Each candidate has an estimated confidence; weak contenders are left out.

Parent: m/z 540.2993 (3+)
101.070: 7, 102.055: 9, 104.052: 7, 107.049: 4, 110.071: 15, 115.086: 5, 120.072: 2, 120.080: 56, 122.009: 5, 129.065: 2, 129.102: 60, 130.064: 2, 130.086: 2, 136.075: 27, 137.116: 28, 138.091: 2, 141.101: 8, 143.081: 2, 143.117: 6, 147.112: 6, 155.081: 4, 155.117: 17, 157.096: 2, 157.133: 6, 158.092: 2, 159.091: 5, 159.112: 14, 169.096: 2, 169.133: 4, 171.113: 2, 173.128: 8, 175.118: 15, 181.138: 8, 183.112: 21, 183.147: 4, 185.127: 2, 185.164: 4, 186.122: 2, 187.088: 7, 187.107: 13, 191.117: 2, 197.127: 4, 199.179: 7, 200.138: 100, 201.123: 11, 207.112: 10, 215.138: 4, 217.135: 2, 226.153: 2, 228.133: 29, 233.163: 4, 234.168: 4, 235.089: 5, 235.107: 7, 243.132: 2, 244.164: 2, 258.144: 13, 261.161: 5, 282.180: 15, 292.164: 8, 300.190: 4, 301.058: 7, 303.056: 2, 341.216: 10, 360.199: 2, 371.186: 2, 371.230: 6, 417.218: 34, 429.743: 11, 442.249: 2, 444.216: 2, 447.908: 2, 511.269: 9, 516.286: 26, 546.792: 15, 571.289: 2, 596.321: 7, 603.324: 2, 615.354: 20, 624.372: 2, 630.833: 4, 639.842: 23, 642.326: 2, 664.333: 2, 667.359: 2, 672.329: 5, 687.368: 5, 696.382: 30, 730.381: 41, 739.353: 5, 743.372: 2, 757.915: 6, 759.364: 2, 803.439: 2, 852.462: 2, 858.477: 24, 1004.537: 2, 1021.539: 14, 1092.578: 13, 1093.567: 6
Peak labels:
101.07 → Q immonium
129.10 → int. VG-CO
136.08 → Y immonium
143.12 → int. VA-CO
157.10 → int. VG
158.09 → y1-NH3
159.11 → int. SV-CO
169.10 → int. SV-H2O
171.11 → int. VA
173.13 → int. LS-CO
175.12 → y1
183.11 → int. LS-H2O
187.11 → int. SV
200.14 → a2
201.12 → int. LS
207.11 → int. AY-CO
228.13 → b2
235.11 → int. AY
258.14 → int. SVA
282.18 → int. LSV-H2O
292.16 → int. YK
300.19 → int. LSV
341.22 → b3
360.20 → y3
371.23 → int. LSVA
417.22 → y4
429.74 → y8++
511.27 → y9++
516.29 → y5
546.79 → y10++
596.32 → y11++
615.35 → y6
630.83 → y12-H2O++
639.84 → y12++
696.38 → y13++
730.38 → y7
858.48 → y8
1004.54 → b9
1021.54 → y9
1092.58 → y10
Peptide call: NLLSVAYKN[Deamidated]VVGGQR [firm]
Modifications: deamidation on N9 | Error: -4.8 ppm | Share of listed intensity explained: 67% | Backbone bonds with an ion: 12 of 14 | Protein: 14-3-3 protein sigma (SFN, P31947) | Protein's organism: Homo sapiens | Observed mass: 1617.876 Da | Order not fixed by the main ion series: N1-L2, G13-Q14

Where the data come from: The sample was taken from Homo sapiens. Experimental condition: material: cell lysate; method: SILAC, Q Exactive; silac pair: MCF-10A vs MCF-7. The proteins had been digested by trypsin. Fragmentation | HCD.